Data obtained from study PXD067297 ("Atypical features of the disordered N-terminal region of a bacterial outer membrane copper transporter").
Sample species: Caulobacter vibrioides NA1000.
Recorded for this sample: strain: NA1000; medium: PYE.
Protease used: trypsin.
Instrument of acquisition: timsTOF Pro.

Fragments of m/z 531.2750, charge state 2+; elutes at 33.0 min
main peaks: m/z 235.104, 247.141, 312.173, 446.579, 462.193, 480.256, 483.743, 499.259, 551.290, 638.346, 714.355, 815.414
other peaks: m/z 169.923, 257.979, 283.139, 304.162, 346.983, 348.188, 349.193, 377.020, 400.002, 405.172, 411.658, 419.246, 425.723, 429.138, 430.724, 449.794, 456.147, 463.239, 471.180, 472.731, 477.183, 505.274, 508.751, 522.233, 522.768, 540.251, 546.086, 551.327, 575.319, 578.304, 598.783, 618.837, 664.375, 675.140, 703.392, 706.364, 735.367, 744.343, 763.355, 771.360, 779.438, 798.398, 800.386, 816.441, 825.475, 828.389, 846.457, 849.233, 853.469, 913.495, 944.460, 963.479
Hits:
1. VFTYASFAR: almost certain, 98%
Mods: none; Chemical formula: C51H72N12O13; Precursor error: +1.2 ppm; Intensity explained: 42%; Protein match: TonB-dependent receptor (CCNA_03444, A0A0H3CDA5); Residues: 561-569; Species: Caulobacter vibrioides; Cleavage: one end was not made by the enzyme; Order taken from the database: V1-F2, S6-R9
Identified fragments: b2 (247.141), b3 (348.188), y4-17 (463.239), y8-18^2+ (472.731), y4 (480.256), p-17^2+ (522.768), y5 (551.290), y6 (714.355), y7 (815.414), y8-18 (944.460)